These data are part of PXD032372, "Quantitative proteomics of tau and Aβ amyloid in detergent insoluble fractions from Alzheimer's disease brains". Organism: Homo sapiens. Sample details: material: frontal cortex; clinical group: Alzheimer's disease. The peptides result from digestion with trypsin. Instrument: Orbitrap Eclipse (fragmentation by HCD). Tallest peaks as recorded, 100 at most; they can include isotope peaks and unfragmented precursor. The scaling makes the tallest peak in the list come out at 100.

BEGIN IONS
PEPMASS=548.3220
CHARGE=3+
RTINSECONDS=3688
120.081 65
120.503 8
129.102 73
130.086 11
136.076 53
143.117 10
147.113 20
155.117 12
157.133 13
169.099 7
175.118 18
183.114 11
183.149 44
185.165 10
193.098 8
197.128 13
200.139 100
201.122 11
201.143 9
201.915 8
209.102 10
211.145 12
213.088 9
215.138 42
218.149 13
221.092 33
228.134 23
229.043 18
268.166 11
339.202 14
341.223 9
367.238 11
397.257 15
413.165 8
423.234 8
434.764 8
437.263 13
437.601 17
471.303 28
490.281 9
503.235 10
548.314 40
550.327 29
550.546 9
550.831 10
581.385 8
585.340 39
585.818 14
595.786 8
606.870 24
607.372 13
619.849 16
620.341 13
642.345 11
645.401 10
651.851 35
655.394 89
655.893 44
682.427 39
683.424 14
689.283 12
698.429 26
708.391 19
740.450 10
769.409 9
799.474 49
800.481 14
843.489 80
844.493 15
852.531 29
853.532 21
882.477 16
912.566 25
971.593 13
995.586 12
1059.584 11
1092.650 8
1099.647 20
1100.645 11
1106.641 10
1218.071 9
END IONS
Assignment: YGIPIGAKPTSVQLAK
Reliability: 99%
Modifications: none
Molecular formula: C76H127N19O21
Monoisotopic mass: 1641.9454 Da
Error: -0.7 ppm
Bonds covered: 10 of 15
Protein match: von Willebrand factor A domain-containing protein 8 (VWA8, A3KMH1)
Residues: 1023-1038
Order not fixed by the main ion series: G6-A7, P9-T10, S11-L14
Identified fragments: 129.10 -> y1-H2O | 130.09 -> y1-NH3 | 136.08 -> imm Y | 147.11 -> y1 | 193.10 -> a2 | 200.14 -> y2-H2O | 201.12 -> y2-NH3 | 201.14 -> y2-H2O iso1 | 218.15 -> y2 | 221.09 -> b2 | 268.17 -> internal GIP | 339.20 -> internal PIGA | 437.26 -> y13+++ | 437.60 -> y13+++ iso1 | 550.33 -> y11++ | 550.83 -> y11++ iso1 | 606.87 -> y12++ | 607.37 -> y12++ iso1 | 645.40 -> y6 | 655.39 -> y13++ | 655.89 -> y13++ iso1 | 740.45 -> y15++ | 843.49 -> y8 | 844.49 -> y8 iso1 | 971.59 -> y9 | 1099.65 -> y11 | 1100.65 -> y11 iso1